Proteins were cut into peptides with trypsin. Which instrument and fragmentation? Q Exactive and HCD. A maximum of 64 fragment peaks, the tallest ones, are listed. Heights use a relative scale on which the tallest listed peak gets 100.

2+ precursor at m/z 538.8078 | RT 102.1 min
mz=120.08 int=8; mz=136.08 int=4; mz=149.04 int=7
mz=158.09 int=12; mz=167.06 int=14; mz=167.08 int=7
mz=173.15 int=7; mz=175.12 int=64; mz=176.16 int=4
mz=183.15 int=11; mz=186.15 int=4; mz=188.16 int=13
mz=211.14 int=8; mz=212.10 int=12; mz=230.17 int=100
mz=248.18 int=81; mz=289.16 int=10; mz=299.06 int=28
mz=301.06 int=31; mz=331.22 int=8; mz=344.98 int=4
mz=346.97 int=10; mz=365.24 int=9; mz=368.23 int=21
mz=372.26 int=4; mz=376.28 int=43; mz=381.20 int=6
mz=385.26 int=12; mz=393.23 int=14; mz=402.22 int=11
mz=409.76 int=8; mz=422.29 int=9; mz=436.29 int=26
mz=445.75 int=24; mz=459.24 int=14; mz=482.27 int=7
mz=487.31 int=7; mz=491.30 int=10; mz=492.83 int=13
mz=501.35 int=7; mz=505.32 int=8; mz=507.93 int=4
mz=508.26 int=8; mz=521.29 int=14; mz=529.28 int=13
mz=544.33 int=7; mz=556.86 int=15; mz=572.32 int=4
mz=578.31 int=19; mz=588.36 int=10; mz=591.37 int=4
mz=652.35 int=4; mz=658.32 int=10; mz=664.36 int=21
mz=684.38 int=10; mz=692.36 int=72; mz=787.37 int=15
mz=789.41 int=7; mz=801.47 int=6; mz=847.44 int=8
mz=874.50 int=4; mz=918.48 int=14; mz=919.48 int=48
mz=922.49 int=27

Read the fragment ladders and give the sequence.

The precursor at m/z 538.8078, charge 2+, has a neutral mass of 1075.601 Da.

y ladder, starting at 19.018 for water plus a proton, read from the C-terminus:
y1 175.12: +156.10 = R
y3 385.26: +210.14 = possibly L/I + P
y ion 684.38: +299.12 = a stretch that the mass alone does not identify
Last y ion to whole peptide (MH+): 392.23 = Y with the terminal +229.16

b fragments, read from the N-terminus, starting with one proton (1.007):
b1 393.23: +392.22 = Y with the terminal +229.16
b2 521.29: +128.06 = Q
b3 578.31: +57.02 = G
b4 692.36: +114.05 = N
b5 789.41: +97.05 = P
MH+ - H2O - last b ion: 269.19 = possibly L/I + R

Given the precursor mass, the b ion at 789.41 and the y ion at 175.12 break bonds that are 113.09 apart: L/I

Match: [TMT6plex]-YQGNPLR, calculated mass 1075.598 Da. The mass differences alone cannot distinguish L from I.

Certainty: very strong
Interpreted peaks: 230.17 is whole tag, 692.36 is b4, 175.12 is y1, 664.36 is a4, 368.23 is y3-NH3, 578.31 is b3, 393.23 is b1, 521.29 is b2, 158.09 is y1-NH3, 385.26 is y3, 684.38 is y6, 365.24 is a1, 482.27 is y4-NH3, 789.41 is b5, 136.08 is imm(Y)